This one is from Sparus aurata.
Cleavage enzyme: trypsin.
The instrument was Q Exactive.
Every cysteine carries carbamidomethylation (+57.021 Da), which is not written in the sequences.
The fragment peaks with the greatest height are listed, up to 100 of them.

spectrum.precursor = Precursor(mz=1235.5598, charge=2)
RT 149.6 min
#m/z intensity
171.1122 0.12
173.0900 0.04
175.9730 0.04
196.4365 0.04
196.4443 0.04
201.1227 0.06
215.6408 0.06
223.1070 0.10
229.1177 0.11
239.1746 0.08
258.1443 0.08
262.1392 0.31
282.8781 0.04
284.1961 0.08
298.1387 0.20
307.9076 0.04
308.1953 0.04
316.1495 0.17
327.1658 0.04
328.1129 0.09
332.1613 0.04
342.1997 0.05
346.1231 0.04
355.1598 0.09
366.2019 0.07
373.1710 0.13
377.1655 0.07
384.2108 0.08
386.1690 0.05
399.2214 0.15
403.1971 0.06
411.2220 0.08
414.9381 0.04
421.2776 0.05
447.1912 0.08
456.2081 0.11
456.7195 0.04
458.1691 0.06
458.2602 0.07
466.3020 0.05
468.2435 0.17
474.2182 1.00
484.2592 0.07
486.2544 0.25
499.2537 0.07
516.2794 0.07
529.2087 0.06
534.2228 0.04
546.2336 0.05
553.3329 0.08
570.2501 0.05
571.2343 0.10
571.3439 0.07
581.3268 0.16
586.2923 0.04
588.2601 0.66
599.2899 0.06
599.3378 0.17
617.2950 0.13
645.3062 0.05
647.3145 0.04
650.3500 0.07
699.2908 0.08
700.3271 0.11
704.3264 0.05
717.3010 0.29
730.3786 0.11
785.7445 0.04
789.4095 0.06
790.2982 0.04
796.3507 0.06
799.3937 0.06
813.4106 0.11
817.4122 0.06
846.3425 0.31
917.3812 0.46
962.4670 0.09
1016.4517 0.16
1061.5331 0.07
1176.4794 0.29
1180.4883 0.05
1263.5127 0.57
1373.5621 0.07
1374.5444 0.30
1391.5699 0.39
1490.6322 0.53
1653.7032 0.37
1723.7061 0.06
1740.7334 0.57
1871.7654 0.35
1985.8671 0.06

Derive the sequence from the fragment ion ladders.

In neutral form, the 2+ precursor at m/z 1235.5598 has a mass of 2469.105 Da.

The y series is read from the C-terminus and starts from water plus a proton (19.018):
y2 262.1392: +243.1214 = possibly D + K, or R + S
y3 377.1655: +115.0263 = D
y4 474.2182: +97.0527 = P
y5 588.2601: +114.0419 = N
y6 717.3010: +129.0409 = E
y7 846.3425: +129.0415 = E
y8 917.3812: +71.0387 = A
y9 1016.4517: +99.0705 = V
y10 1176.4794: +160.0277 = C(+57.02)
y11 1263.5127: +87.0333 = S
y12 1391.5699: +128.0572 = Q
y13 1490.6322: +99.0623 = V
y14 1653.7032: +163.0710 = Y
y15 1740.7334: +87.0302 = S
y16 1871.7654: +131.0320 = M
Interval from the last y ion to the full peptide (MH+): 598.35 = a stretch that the mass alone does not identify

The b ladder begins at 1.007 (a proton) and is read from the N-terminus:
b2 171.1122: +170.1049 = possibly A + V, or G + L/I
b3 284.1961: +113.0839 = L/I
b4 399.2214: +115.0253 = D
b5 486.2544: +87.0330 = S
b6 599.3378: +113.0834 = L/I
b7 730.3786: +131.0408 = M
b8 817.4122: +87.0336 = S

Partial sequence: (170.1049 Da)LDSLMSYVQSCVAEENPD(243.1214 Da). Read L as L or I.

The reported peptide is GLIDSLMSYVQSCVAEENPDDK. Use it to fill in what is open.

The gap of 170.1049 is GL, calculated 170.106.
The gap of 243.1214 is DK, calculated 243.122.
Its calculated mass is 2469.104 Da, and the precursor gives 2469.105.

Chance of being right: 0.99
Assignments:
171.1122	b2
201.1227	int(SL)
229.1177	int(ID)
262.1392	y2
284.1961	b3
298.1387	int(IDS-H2O)
316.1495	int(IDS)
328.1129	int(PDD)
332.1613	int(SLM)
342.1997	int(LID)
377.1655	y3
399.2214	b4
447.1912	int(DSLM)
456.2081	y4-H2O
458.2602	a5
468.2435	b5-H2O
474.2182	y4
486.2544	b5
570.2501	y5-H2O
571.2343	y5-NH3
571.3439	a6
581.3268	b6-H2O
588.2601	y5
599.3378	b6
699.2908	y6-H2O
717.3010	y6
730.3786	b7
789.4095	a8
799.3937	b8-H2O
817.4122	b8
846.3425	y7
917.3812	y8
962.4670	b9-H2O
1016.4517	y9
1061.5331	b10-H2O
1176.4794	y10
1263.5127	y11
1373.5621	y12-H2O
1374.5444	y12-NH3
1391.5699	y12
1490.6322	y13
1653.7032	y14
1723.7061	y15-NH3
1740.7334	y15
1871.7654	y16